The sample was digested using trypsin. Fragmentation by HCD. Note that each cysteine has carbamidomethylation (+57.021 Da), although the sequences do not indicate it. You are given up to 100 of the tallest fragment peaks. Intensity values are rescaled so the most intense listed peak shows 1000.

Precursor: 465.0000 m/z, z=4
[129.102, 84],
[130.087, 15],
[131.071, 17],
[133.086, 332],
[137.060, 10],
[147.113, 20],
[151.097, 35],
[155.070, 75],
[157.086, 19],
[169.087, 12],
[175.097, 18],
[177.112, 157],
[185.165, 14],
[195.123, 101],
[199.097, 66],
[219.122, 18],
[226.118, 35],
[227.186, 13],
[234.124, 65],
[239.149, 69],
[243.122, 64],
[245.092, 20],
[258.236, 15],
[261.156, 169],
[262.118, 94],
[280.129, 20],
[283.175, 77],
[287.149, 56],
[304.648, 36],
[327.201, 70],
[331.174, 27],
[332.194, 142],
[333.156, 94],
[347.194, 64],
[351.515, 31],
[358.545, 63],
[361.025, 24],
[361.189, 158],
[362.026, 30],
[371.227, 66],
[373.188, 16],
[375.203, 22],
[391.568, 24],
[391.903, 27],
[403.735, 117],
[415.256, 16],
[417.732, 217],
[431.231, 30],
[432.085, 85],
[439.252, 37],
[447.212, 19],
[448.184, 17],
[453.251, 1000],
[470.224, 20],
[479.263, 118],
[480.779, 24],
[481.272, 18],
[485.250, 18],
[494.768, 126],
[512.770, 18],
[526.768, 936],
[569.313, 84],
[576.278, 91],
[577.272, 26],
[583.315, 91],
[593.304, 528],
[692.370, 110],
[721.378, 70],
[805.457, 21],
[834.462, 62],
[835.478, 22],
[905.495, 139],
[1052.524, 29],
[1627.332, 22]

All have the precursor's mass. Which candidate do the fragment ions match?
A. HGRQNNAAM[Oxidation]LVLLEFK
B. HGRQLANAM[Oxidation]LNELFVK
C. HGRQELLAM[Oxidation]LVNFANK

Answer: C, HGRQELLAM[Oxidation]LVNFANK. Matched b and y ions stand at 1 for A, 2 for B and 18 for C.

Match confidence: firm, 99%
Annotated peaks: 147.113 (y1) | 261.156 (y2) | 332.194 (y3) | 479.263 (y4) | 593.304 (y5) | 692.370 (y6) | 805.457 (y7) | 304.648 (b5++) | 721.378 (b6) | 361.189 (b6++) | 834.462 (b7) | 417.732 (b7++) | 905.495 (b8) | 453.251 (b8++) | 1052.524 (b9) | 526.768 (b9++) | 351.515 (b9+++) | 583.315 (b10++) | 129.102 (y1-H2O) | 130.087 (y1-NH3) | 576.278 (y5-NH3) | 234.124 (internal NF-CO) | 262.118 (internal NF) | 327.201 (internal LVN) | 333.156 (internal NFA) | 431.231 (internal AM[Oxidation]LV)